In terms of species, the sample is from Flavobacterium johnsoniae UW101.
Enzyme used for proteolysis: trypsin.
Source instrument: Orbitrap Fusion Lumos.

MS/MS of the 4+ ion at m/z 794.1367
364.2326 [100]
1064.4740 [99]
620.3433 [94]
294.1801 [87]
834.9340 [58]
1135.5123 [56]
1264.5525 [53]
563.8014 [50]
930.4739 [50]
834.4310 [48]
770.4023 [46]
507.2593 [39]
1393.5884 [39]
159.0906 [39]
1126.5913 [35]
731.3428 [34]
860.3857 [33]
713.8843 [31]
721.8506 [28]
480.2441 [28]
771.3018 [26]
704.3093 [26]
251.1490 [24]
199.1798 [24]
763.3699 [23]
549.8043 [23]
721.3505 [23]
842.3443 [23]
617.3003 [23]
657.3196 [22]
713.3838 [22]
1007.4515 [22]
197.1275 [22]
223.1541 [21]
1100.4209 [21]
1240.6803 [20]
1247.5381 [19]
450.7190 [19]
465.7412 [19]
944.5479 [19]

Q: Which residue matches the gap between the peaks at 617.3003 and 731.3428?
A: Peak-to-peak difference 114.0425; matches asparagine (N), residue mass 114.0429.

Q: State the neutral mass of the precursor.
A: By the relation M = (m/z − 1.00728) × 4, M is 3172.518 Da.

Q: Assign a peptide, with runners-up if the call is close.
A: ILHIDSNHPVLWNQLEEAGFENHADFK (99%)

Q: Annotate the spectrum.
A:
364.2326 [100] b3
1064.4740 [99] y9
620.3433 [94] b11^2
294.1801 [87] y2
834.9340 [58] b14^2 isotope
1135.5123 [56] y10
1264.5525 [53] y11
563.8014 [50] b10^2
930.4739 [50] b8
834.4310 [48] b14^2
770.4023 [46] b13^2
507.2593 [39] unassigned
1393.5884 [39] y12
159.0906 [39] imm(W)
1126.5913 [35] b10
731.3428 [34] y6
860.3857 [33] y7
713.8843 [31] b12^2 isotope
721.8506 [28] unassigned
480.2441 [28] y4
771.3018 [26] unassigned
704.3093 [26] unassigned
251.1490 [24] internal LH
199.1798 [24] a2
763.3699 [23] unassigned
549.8043 [23] unassigned
721.3505 [23] unassigned
842.3443 [23] unassigned
617.3003 [23] y5
657.3196 [22] unassigned
713.3838 [22] b12^2
1007.4515 [22] y8
197.1275 [22] internal PV
223.1541 [21] internal LH-28
1100.4209 [21] unassigned
1240.6803 [20] unassigned
1247.5381 [19] unassigned
450.7190 [19] unassigned
465.7412 [19] b8^2
944.5479 [19] unassigned

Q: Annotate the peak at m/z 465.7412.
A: m/z 465.7412 represents b8^2, namely the first 8 residues (ILHIDSNH), charge 2+.